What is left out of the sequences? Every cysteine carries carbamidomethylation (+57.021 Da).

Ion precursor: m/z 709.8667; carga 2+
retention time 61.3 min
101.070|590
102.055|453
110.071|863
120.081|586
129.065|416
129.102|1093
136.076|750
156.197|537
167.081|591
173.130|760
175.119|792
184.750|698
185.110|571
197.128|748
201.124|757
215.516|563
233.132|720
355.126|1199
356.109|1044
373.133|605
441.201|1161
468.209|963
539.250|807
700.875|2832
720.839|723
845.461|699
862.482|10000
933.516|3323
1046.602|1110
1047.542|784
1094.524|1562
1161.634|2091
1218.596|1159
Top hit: QEDLAPTYVNIR (0.90)
Modifications: none
Calculated mass: 1417.7201 Da
Backbone bonds with an ion: 5 of 11
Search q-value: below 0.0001
Taxon: Toxoplasma gondii
Annotation:
mz,ion
862.482,y7
933.516,y8
700.875,precursor-H2O(2+)
1161.634,y10
355.126,b3-H2O
1046.602,y9
356.109,b3-NH3
468.209,b4-H2O
539.250,b5-H2O
175.119,y1
136.076,imm. Y
845.461,y7-NH3
373.133,b3
101.070,a1
102.055,imm. E

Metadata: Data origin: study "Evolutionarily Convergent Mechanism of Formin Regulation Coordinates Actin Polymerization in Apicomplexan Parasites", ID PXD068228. The sample analysed here came from Toxoplasma gondii ME49. Recorded for this sample: strain: ME49; extract: in-gel tryptic digest. enzyme=trypsin. Instrument = Orbitrap Eclipse.